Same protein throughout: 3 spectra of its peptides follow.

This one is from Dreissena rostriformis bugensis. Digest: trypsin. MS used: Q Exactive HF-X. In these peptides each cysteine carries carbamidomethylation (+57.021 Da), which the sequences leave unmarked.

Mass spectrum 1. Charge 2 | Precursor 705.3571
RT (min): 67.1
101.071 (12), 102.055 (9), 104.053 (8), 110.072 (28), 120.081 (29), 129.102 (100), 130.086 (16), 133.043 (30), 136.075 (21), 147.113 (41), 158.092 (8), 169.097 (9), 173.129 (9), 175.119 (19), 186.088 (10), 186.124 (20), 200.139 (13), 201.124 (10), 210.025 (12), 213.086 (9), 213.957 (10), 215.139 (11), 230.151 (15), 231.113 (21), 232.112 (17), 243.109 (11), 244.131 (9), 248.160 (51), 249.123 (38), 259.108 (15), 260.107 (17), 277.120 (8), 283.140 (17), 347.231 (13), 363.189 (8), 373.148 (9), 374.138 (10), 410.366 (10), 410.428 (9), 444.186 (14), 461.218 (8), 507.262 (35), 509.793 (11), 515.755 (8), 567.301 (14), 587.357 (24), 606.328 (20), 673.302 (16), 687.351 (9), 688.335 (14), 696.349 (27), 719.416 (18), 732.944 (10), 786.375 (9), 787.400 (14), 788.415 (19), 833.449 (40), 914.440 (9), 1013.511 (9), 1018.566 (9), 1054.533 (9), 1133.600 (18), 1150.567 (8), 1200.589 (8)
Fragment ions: y1-H2O = 129.102 | y2 = 248.160 | y1 = 147.113 | y7 = 833.449 | a2 = 249.123 | y4 = 507.262 | imm(C(cam)) = 133.043 | imm(F) = 120.081 | p-H2O++ = 696.349 | int. GK = 186.124 | y5 = 606.328 | y6 = 719.416 | y10 = 1133.600 | int. VC-CO = 232.112 | int. VC = 260.107 | b6-H2O = 673.302 | y1-NH3 = 130.086 | y2-H2O = 230.151 | b2-H2O = 259.108 | y10++ = 567.301 | y3 = 347.231 | y9++ = 509.793 | int. VT = 201.124 | b3-H2O = 374.138 | b7-H2O = 786.375 | a1 = 102.055 | int. VT-CO = 173.129 | y9 = 1018.566 | b2 = 277.120
Rank 1: EFDGKNLVCVTK
Confidence in the match: almost certain, 99%

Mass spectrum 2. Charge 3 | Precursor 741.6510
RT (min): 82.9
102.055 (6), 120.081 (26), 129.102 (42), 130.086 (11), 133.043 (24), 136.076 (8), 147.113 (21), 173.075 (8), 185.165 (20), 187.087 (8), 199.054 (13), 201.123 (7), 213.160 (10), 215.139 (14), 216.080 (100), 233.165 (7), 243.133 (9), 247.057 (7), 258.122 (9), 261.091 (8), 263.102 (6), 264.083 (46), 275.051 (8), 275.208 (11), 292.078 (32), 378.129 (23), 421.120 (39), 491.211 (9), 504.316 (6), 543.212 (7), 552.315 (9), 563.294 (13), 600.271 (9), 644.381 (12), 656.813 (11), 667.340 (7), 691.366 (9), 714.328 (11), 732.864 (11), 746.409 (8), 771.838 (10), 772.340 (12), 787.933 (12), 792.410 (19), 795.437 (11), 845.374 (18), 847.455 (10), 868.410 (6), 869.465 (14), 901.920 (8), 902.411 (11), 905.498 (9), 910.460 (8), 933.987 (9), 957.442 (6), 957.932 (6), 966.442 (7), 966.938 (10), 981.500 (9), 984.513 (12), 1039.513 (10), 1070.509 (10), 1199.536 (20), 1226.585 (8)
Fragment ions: a2 = 264.083 | y1-H2O = 129.102 | b3 = 421.120 | b2 = 292.078 | imm(F) = 120.081 | a1 = 133.043 | int. FDD = 378.129 | y1 = 147.113 | y9 = 1199.536 | y13++ = 845.374 | int. EL-CO = 215.139 | y12++ isotope = 772.340 | y11++ = 714.328 | y1-NH3 = 130.086 | y6 = 795.437 | y10++ = 656.813 | y2 = 275.208 | y12++ = 771.838 | y8 = 1039.513 | y15++ isotope = 966.938 | y4 = 552.315 | y9++ = 600.271 | int. EL = 243.133 | int. LFDD = 491.211 | y14++ = 901.920 | imm(Y) = 136.076 | int. ME = 261.091 | y7 = 910.460 | y15++ = 966.442 | y5 = 667.340 | y15-H2O++ = 957.442 | int. FD = 263.102 | y15-NH3++ = 957.932 | imm(E) = 102.055
Rank 1: CMELFDDICEDKDNYKK
Confidence in the match: almost certain, 99%

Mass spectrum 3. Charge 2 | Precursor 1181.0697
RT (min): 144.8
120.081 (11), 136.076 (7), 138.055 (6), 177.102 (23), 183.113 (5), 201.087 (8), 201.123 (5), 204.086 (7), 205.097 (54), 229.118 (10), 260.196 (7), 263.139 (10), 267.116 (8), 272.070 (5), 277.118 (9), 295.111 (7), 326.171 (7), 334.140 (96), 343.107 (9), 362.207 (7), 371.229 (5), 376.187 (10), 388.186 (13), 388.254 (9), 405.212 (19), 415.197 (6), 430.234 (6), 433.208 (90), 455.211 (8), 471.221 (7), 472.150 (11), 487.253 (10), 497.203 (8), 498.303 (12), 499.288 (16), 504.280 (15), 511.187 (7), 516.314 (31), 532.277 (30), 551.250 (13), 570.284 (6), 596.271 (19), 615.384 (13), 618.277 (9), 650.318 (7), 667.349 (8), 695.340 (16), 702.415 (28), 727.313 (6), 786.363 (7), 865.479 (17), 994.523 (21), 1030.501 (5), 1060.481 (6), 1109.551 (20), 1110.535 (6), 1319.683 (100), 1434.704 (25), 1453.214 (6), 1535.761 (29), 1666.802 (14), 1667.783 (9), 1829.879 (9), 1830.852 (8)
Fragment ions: y11 = 1319.683 | b3 = 334.140 | b4 = 433.208 | b2 = 205.097 | y4 = 516.314 | b5 = 532.277 | y13 = 1535.761 | y6 = 702.415 | y12 = 1434.704 | a2 = 177.102 | y8 = 994.523 | y9 = 1109.551 | a4 = 405.212 | y7 = 865.479 | y4-NH3 = 499.288 | b6 = 695.340 | a5 = 504.280 | y14 = 1666.802 | y5 = 615.384 | y4-H2O = 498.303 | imm(F) = 120.081 | int. FEV = 376.187 | int. EV = 229.118 | int. VY = 263.139 | y15 = 1829.879 | y3 = 388.254 | int. PIDEY = 618.277 | int. FE = 277.118 | a6 = 667.349 | int. PIDE = 455.211 | int. YM-CO = 267.116 | y2 = 260.196 | imm(Y) = 136.076 | int. YM = 295.111 | int. VVY = 362.207 | int. YMTD = 511.187 | int. DPI = 326.171 | b4-H2O = 415.197 | y3-NH3 = 371.229 | int. EV-CO = 201.123
Rank 1: GFEVVYMTDPIDEYSVQQLK
Confidence in the match: almost certain, 99%

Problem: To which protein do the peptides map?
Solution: Histidine kinase/HSP90-like ATPase domain-containing protein (DPMN_094843, A0A9D4L5F0, Dreissena polymorpha).

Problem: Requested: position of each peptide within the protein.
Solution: CMELFDDICEDKDNYKK (410-426), GFEVVYMTDPIDEYSVQQLK (505-524), EFDGKNLVCVTK (525-536).

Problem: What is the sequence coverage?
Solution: That is 49 of 724 residues, so 7%.